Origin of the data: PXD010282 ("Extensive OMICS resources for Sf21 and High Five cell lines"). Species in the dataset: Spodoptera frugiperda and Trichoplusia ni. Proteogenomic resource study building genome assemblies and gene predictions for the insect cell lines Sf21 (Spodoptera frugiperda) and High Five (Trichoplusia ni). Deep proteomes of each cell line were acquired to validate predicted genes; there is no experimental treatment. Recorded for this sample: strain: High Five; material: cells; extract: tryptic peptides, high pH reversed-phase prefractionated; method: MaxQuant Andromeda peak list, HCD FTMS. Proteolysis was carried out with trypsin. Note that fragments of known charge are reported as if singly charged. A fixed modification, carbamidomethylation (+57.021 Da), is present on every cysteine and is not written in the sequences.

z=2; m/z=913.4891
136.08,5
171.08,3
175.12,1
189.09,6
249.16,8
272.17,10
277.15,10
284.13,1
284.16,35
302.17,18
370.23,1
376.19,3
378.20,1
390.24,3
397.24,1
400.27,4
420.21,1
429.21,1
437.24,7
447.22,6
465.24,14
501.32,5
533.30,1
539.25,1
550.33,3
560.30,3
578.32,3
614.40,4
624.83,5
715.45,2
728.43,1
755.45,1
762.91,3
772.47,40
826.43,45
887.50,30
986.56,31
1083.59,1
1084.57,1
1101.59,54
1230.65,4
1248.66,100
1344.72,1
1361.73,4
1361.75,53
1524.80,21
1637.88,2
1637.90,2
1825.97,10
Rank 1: STLYLFDVDGTLTKPR (confident, 99%)
Modifications: none
Elemental formula: C83H132N20O26
Explained intensity: 98%
Bond coverage: 14 of 15
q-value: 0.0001
Protein match: Phosphomannomutase (LOC113508098, A0A7E5X131)
Order not shown by the fragments: S1-T2
Fragment assignments: {"y1 +R": 175.12, "y2 +P": 272.17, "y3 +K": 400.27, "y4 +T": 501.32, "y5 +L": 614.40, "y6 +T": 715.45, "y7 +G": 772.47, "y8 +D": 887.50, "y9 +V": 986.56, "y10 +D": 1101.59, "y11 +F": 1248.66, "y11^2+": 624.83, "y12 +L": 1361.75, "y13 +Y": 1524.80, "y13^2+": 762.91, "y14 +L": 1637.90, "b2 +ST": 189.09, "b3 +L": 302.17, "b4 +Y": 465.24, "b5 +L": 578.32, "b15^2+": 826.43, "y7-17": 755.45, "y10-18": 1083.59, "y10-17": 1084.57, "y11-18": 1230.65, "y12-17": 1344.72, "b2-18": 171.08, "b3-18": 284.16, "b4-18": 447.22, "b5-18": 560.30, "a4": 437.24, "a5": 550.33, "p": 1825.97, "int. LY-28": 249.16, "int. LY": 277.15, "int. LFD": 376.19, "int. TLY": 378.20, "int. LYL": 390.24, "int. YLFD": 539.25, "immonium Y": 136.08}